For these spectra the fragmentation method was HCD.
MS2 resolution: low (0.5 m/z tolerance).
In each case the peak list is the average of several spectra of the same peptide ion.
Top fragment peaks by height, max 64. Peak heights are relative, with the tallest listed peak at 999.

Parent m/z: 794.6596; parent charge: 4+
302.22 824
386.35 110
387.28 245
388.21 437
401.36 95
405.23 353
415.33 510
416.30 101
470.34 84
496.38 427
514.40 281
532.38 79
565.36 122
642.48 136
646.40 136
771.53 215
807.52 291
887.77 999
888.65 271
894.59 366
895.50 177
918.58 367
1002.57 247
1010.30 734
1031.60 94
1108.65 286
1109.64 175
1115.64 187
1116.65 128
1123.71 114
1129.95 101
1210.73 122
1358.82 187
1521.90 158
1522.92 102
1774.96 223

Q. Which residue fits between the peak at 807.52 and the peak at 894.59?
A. The gap comes to 87.07. The residue that fits is serine (S), residue mass 87.03.

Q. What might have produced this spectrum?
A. MAVLVQEM(ox)LQPDLSFVLHTISPVDHDPK
Posterior probability: 98%

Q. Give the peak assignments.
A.
mz,ion
302.22,b(3)
386.35,b(7)(2+)
387.28,a(4)
415.33,b(4)
416.30,b(4) 13C
496.38,y(4)
514.40,b(5)
642.48,b(6)
771.53,b(7)
807.52,y(7)
894.59,y(8)
895.50,y(8) 13C
918.58,b(8)
1031.60,b(9)
1108.65,y(10)
1109.64,y(10) 13C
1129.95,y(20)(2+)
1358.82,y(12)

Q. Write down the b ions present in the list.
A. b3, b4, b5, b6, b7, b8 and b9.

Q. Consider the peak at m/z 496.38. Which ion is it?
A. Identity of m/z 496.38: y(4) - the last 4 residues (HDPK), charge 1+.

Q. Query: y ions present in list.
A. y4, y7, y8, y10, y12 and y20.